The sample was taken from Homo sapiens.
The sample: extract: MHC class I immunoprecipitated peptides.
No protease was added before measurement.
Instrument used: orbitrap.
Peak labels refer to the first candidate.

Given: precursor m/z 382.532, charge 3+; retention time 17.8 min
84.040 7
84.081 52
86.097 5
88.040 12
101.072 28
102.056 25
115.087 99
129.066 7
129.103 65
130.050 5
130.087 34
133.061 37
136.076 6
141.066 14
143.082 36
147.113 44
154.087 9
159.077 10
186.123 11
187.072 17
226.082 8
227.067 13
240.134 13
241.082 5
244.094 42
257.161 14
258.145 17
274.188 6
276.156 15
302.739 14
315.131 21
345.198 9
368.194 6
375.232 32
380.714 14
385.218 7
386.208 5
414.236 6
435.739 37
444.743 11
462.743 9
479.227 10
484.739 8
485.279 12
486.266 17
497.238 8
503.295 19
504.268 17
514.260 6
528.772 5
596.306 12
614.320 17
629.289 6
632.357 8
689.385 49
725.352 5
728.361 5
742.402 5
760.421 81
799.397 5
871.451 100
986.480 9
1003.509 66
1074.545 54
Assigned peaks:
147.113  y1
276.156  y2
504.268  y4
632.357  y5
689.385  y6
345.198  y6^2+
760.421  y7
380.714  y7^2+
444.743  y8^2+
1003.509  y9
1074.545  y10
143.082  b2
129.103  y1-18
130.087  y1-17
258.145  y2-18
871.451  y8-17
435.739  y8-18^2+
986.480  y9-17
528.772  y10-18^2+
115.087  a2
129.066  int. AG
159.077  int. AD-28
186.123  int. GK
187.072  int. AD
244.094  int. DQ
257.161  int. AGK
315.131  int. ADQ
385.218  int. QAGK
414.236  int. GKEV
84.081  immonium K-17
88.040  immonium D
101.072  immonium Q
102.056  immonium E
Interpretation: AADQAGKEVEK
Match confidence: 99%
Modified residues: none; Elemental formula: C47H80N14O19; Share of listed intensity explained: 76%; Bond coverage: 9 of 10; Taxon: Homo sapiens; Observed mass: 1144.574 Da; Stretches of unproven order: E8-V9